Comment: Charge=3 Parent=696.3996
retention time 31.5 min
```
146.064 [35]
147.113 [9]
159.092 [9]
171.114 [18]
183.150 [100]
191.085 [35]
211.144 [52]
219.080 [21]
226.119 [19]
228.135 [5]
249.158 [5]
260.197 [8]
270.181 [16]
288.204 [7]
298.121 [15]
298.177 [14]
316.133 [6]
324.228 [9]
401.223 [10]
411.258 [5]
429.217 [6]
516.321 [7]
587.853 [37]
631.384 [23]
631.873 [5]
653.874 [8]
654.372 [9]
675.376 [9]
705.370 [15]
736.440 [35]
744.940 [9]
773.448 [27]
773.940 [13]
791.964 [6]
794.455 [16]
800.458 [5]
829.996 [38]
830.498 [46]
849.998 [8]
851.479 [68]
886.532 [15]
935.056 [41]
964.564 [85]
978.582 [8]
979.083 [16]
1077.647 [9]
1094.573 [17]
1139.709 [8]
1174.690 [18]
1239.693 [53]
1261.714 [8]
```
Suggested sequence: MSPILGYWKIKGLVQPTR, 90%
Modifications: none | Molecular formula: C98H159N25O23S | Error: +0.4 ppm | Cleavages seen: 6 of 17 | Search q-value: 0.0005 | Protein: Glutathione S-transferase class-mu 26 kDa isozyme (P08515) | Neutral mass: 2086.177 Da | Order not fixed by the main ion series: Y7-R18
Peak labels:
ion	m/z
W immonium	159.092
a2	191.085
b2	219.080
internal GLV	270.181
b3-H2O	298.121
internal SPI	298.177
b3	316.133
internal PIL	324.228
a4	401.223
internal SPIL	411.258
b4	429.217
y12++	744.940
y13++	773.448
y14++	829.996
y14++ M+1	830.498
y15++	886.532
y16++	935.056
y17++	978.582
y17++ M+1	979.083

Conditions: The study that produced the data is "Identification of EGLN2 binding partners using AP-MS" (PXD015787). The sample analysed here came from Homo sapiens. Conditions of this sample: material: cell lysate GST pull-down; extract: GST affinity purification, tryptic peptides. The peptides come from proteins digested with trypsin. Fragmentation: HCD; instrument: Q Exactive.